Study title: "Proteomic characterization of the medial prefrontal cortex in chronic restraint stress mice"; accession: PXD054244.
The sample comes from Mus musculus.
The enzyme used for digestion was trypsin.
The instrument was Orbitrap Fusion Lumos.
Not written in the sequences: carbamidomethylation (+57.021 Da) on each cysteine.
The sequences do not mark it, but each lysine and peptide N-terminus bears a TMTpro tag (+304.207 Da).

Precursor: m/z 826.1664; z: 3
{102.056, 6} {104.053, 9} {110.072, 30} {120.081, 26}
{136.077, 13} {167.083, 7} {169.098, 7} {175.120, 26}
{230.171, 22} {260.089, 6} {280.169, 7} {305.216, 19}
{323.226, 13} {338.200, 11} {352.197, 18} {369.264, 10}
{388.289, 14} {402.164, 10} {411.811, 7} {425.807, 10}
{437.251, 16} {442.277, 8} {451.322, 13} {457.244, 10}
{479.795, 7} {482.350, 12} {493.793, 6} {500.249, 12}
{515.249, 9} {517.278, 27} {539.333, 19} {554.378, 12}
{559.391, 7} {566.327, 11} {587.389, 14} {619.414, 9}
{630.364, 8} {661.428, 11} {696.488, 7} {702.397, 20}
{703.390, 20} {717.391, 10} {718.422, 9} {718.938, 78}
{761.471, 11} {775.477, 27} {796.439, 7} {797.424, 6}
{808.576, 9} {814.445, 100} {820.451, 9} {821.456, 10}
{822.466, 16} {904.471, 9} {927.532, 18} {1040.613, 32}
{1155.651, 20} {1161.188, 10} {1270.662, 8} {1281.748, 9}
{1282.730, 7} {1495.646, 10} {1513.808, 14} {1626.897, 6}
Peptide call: KLIGSVDDLLPSLPASSR
Posterior probability: 99%
Modified residues: only the fixed ones
Elemental formula: C98[13C]14H192N24[15N]4O33
Precursor mass error: +8.7 ppm
Matched intensity: 50%
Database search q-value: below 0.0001
From protein: Protein-tyrosine kinase 2-beta (Ptk2b, Q9QVP9)
Location: 919-936
Protein's organism: Mus musculus
Order not fixed by the main ion series: G4-S5, P14-S17
Fragment annotation:
ion	m/z
y8	814.45
b8^2	718.94
y10	1040.61
y5	517.28
b9^2	775.48
y1	175.12
y11	1155.65
cleaved tag	305.22
y9	927.53
y15	1513.81
b5^2	554.38
y5-NH3	500.25
b3^2	482.35
b7^2	661.43
y7	717.39
b1^2	369.26
b2^2	425.81
y12	1270.66
y6	630.36
y8-H2O	796.44
internal PA	169.10
y8-NH3	797.42
y16	1626.90